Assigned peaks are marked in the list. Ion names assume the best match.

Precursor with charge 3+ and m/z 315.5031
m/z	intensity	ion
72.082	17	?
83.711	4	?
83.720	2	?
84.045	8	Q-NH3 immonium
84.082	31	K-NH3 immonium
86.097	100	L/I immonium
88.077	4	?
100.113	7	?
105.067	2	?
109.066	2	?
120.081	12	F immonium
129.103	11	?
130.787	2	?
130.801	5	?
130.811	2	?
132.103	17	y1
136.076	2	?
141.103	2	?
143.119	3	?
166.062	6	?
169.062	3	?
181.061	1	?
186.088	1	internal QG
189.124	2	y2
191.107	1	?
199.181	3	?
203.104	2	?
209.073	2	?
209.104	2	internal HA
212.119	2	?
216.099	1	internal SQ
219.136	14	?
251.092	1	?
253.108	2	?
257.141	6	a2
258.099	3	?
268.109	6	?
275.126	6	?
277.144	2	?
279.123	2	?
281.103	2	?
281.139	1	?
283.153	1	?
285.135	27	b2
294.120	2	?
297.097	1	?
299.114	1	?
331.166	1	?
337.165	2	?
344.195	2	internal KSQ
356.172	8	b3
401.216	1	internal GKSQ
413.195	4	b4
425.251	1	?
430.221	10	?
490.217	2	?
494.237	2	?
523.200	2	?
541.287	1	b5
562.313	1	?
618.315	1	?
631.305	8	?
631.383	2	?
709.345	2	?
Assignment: FHAGKSQGL
Conf.: very strong
Other possibilities: none
Elemental formula: C42H65N13O12
Theoretical neutral mass: 943.4876 Da
Error: -0.1 ppm
Explained intensity: 58%
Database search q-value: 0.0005
Residues the ladder does not order: F1-H2, S6-Q7

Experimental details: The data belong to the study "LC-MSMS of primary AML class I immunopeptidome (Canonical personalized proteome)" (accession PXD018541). Source species: Homo sapiens. Recorded for this sample: material: leukemic blasts; clinical group: acute myeloid leukemia; extract: MHC class I peptides. Digestion: none; peptides measured without protease treatment. Instrument used: Q Exactive HF.